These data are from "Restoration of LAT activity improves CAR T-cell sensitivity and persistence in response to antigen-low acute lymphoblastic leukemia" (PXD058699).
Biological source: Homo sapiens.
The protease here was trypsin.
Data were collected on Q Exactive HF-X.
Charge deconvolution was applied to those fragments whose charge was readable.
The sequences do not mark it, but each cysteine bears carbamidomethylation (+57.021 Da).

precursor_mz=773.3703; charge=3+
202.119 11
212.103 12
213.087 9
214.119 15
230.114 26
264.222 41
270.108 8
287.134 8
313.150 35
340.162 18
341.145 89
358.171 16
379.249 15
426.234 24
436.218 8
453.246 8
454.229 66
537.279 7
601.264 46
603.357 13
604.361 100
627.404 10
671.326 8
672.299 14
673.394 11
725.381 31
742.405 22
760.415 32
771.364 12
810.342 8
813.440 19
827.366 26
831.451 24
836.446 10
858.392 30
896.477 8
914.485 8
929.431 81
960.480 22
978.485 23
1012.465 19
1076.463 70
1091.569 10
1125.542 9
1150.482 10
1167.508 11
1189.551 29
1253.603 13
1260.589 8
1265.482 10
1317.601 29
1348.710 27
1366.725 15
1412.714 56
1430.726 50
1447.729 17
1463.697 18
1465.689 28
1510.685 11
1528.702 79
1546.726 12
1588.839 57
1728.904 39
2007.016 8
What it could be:
#1 AAAFMGT[Phospho]PQNQTHQQPHVLR[Label:13C(6)] [0.60]
#2 AAAFMGTPQNQT[Phospho]HQQPHVLR[Label:13C(6)] [0.05]
Localization is not certain.
Precursor neutral mass: 2317.089 Da
Identified fragments (best match): 1588.84 -> y13 | 1728.90 -> y15-H3PO4 | 1465.69 -> b14-H3PO4 | 214.12 -> b3 | 627.40 -> y5 | 836.45 -> y14-H3PO4++ | 2007.02 -> y17-H3PO4